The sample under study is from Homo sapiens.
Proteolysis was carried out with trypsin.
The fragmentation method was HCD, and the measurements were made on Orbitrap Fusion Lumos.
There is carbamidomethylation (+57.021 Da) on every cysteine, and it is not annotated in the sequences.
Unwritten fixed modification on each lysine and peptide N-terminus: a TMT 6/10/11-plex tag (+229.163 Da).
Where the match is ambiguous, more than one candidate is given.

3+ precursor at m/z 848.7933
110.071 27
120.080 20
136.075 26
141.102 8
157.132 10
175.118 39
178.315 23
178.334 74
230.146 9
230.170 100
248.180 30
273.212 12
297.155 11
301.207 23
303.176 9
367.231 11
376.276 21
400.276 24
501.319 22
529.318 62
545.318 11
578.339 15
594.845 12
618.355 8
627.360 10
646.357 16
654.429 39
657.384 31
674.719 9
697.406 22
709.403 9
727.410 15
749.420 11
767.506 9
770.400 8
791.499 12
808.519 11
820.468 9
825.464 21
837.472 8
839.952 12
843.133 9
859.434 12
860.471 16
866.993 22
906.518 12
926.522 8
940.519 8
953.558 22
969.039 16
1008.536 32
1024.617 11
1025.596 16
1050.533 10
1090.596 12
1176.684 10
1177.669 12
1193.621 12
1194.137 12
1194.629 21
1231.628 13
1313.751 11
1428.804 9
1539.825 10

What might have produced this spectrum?
AVEPAQQYDMFNIYIKR (99%)

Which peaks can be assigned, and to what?
- 120.080: F immonium
- 136.075: Y immonium
- 175.118: y1
- 230.170: tag ion
- 273.212: a1
- 297.155: internal PAQ
- 301.207: b1
- 400.276: b2
- 501.319: a3
- 529.318: b3
- 657.384: y8 2+
- 697.406: b5
- 791.499: y4-NH3
- 808.519: y4
- 825.464: b6
- 843.133: precursor-NH3 3+
- 860.471: y11 2+
- 1008.536: y14 2+
- 1231.628: b9
- 1313.751: y8
- 1428.804: y9

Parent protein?
Pre-mRNA-splicing factor SYF1 (XAB2, Q9HCS7), residues 622 to 638.

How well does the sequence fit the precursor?
Since the calculated m/z is 848.7943, the error works out to -1.2 ppm.